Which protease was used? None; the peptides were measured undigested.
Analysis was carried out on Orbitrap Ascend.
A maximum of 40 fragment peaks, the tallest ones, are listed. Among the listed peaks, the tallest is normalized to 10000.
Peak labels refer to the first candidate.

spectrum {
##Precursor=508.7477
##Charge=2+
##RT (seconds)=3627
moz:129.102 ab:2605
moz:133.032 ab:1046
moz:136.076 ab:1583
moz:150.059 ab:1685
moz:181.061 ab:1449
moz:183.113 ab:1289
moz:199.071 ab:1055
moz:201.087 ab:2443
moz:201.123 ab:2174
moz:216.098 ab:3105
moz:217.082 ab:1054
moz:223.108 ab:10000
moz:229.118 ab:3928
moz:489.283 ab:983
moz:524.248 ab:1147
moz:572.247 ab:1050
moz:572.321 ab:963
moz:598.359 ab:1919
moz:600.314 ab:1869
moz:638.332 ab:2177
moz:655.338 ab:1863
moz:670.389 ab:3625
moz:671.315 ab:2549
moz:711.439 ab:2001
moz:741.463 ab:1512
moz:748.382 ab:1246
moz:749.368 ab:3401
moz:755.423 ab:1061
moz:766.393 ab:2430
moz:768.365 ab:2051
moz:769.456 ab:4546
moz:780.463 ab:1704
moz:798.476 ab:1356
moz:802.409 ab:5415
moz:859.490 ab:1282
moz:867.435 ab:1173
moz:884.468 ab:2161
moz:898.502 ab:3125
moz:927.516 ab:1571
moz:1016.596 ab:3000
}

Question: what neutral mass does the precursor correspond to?
Subtract 1.00728 from the m/z and multiply the result by 2: 1015.481 Da.

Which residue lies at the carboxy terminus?
M, methionine.

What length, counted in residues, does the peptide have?
Its length is 9 residues.

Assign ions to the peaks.
a2	223.11
y7-NH3	749.37
y7	766.39
y6	638.33
b7	768.37
y1	150.06
Imm-Y	136.08
b8	867.44

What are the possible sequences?
SYQGKGFVM
How sure: 0.99

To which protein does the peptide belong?
Nectin-2 (NECTIN2, Q92692), residues 524 to 532.

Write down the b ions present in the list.
b7 and b8.

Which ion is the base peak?
The peak at m/z 223.108 belongs to a2, i.e. the first 2 residues (SY), charge 1+, minus CO.